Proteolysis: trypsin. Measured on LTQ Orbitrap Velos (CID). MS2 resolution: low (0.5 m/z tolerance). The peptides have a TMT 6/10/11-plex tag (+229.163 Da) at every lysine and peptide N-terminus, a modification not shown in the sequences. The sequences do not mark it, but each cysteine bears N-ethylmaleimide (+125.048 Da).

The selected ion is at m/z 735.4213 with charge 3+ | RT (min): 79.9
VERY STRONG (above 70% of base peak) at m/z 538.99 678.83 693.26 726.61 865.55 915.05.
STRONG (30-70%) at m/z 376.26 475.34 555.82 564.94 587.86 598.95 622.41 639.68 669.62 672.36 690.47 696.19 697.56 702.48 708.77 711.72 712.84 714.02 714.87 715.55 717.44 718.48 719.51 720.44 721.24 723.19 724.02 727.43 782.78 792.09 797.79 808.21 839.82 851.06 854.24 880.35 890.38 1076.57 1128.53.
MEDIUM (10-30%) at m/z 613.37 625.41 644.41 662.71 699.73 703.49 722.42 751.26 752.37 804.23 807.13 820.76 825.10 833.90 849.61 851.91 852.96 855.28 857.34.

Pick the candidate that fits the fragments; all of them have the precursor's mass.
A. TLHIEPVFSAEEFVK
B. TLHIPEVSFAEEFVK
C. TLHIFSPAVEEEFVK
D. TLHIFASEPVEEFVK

Candidate D.

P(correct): 99%
Matched peaks:
376.26 → y1
475.34 → y2
538.99 → y7++
564.94 → b8++
587.86 → y13+++
613.37 → b9++
622.41 → y3
625.41 → y14+++
662.71 → b10++
751.26 → y4
792.09 → b12++
865.55 → b13++
880.35 → y5
915.05 → b14++
1076.57 → y7
1128.53 → b8